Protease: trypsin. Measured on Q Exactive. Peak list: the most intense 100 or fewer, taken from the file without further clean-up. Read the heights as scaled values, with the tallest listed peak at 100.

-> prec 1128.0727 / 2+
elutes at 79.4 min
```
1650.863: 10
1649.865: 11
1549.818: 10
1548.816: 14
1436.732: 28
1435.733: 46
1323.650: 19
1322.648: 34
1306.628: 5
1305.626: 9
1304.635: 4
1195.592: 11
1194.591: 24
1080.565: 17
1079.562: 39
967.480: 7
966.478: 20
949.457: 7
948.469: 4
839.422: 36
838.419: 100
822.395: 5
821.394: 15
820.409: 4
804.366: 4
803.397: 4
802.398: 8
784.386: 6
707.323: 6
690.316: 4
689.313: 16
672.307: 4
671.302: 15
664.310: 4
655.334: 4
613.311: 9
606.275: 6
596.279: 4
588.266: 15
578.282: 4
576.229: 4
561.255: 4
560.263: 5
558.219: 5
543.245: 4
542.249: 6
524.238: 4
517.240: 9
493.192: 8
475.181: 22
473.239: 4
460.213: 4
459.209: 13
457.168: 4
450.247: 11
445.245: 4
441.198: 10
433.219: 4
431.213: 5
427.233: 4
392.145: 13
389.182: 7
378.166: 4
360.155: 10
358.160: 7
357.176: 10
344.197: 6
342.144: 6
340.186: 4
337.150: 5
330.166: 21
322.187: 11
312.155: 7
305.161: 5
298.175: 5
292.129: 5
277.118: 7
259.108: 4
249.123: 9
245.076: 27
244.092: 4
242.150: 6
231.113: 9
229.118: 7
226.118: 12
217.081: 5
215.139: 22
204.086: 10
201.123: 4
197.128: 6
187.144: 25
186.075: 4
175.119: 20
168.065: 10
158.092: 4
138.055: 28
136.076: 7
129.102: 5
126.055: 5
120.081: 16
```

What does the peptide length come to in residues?
18 residues long.

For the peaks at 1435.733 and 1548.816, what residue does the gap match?
The difference is 113.083, which corresponds to leucine or isoleucine (L/I), residue mass 113.084.

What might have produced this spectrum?
TLDEFTIIQDLQPQYQFR, 99%

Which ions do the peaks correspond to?
mz,ion
120.081,Imm-F
136.076,Imm-Y
158.092,y1-NH3
175.119,y1
187.144,a2
197.128,b2-H2O
201.123,LD-CO internal
215.139,b2
217.081,DE-CO internal
226.118,QP internal
229.118,LD internal
231.113,FT-H2O internal
242.150,IQ internal
244.092,QD internal
245.076,DE internal
249.123,FT internal
259.108,EF-H2O internal
277.118,EF internal
292.129,QY internal
305.161,y2-NH3
312.155,b3-H2O
322.187,y2
330.166,b3
357.176,IQD internal
358.160,LDE internal
360.155,EFT-H2O internal
378.166,EFT internal
389.182,PQY internal
392.145,DEF internal
431.213,a4
433.219,y3-NH3
441.198,b4-H2O
450.247,y3
459.209,b4
460.213,b4 isotope
493.192,DEFT internal
517.240,QPQY internal
578.282,a5
588.266,b5-H2O
596.279,y4-NH3
606.275,b5
613.311,y4
664.310,PQYQF internal
689.313,b6-H2O
690.316,b6-H2O isotope
707.323,b6
802.398,b7-H2O
803.397,b7-H2O isotope
820.409,b7
821.394,y6-NH3
822.395,y6-NH3 isotope
838.419,y6
839.422,y6 isotope
949.457,y7-NH3
966.478,y7
967.480,y7 isotope
1079.562,y8
1080.565,y8 isotope
1194.591,y9
1195.592,y9 isotope
1304.635,y10-H2O
1305.626,y10-NH3
1306.628,y10-NH3 isotope
1322.648,y10
1323.650,y10 isotope
1435.733,y11
1436.732,y11 isotope
1548.816,y12
1549.818,y12 isotope
1649.865,y13
1650.863,y13 isotope

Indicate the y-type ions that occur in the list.
y1, y2, y3, y4, y6, y7, y8, y9, y10, y11, y12 and y13.